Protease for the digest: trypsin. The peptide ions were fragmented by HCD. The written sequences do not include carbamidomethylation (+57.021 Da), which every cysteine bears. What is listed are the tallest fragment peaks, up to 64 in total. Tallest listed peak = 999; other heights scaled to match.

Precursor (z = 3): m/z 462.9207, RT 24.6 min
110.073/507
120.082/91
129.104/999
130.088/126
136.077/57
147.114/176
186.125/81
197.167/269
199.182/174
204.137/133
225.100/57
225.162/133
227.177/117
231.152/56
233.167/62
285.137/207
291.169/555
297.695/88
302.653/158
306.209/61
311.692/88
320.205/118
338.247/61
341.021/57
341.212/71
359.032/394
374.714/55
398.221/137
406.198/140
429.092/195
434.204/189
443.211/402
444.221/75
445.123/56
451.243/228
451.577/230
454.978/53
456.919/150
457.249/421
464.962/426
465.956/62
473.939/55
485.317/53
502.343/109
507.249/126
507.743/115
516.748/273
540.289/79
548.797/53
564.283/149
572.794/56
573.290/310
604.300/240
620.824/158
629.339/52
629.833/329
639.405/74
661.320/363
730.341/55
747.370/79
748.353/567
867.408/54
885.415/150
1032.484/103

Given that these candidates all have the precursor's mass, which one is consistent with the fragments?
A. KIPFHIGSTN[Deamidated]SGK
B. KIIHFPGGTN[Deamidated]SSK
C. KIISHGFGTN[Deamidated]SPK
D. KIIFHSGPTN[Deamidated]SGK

Option D, KIIFHSGPTN[Deamidated]SGK. How many b and y ions match? 9 for A, 9 for B, 8 for C and 20 for D.

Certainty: confident, 99%
Ion assignments: {"110.073": "imm(H)", "120.082": "imm(F)", "129.104": "y1-H2O", "130.088": "y1-NH3", "147.114": "y1", "186.125": "y2-H2O", "199.182": "int II-CO", "204.137": "y2", "225.100": "int HS", "225.162": "b2-NH3", "227.177": "int II", "285.137": "int FH", "291.169": "y3", "302.653": "y6++", "311.692": "b5-NH3++", "320.205": "b5++", "338.247": "b3-NH3", "398.221": "int IFH", "406.198": "y4", "434.204": "y9-H2O++", "443.211": "y9++", "456.919": "parent-H2O+++", "457.249": "parent-NH3+++", "485.317": "b4-NH3", "502.343": "b4", "507.249": "y5", "507.743": "y10-H2O++", "516.748": "y10++", "540.289": "b10-NH3++", "548.797": "b10++", "564.283": "y11-H2O++", "573.290": "y11++", "604.300": "y6", "620.824": "b12++", "629.833": "y12++", "639.405": "b5", "661.320": "y7", "730.341": "y8-H2O", "748.353": "y8", "867.408": "y9-H2O", "885.415": "y9", "1032.484": "y10"}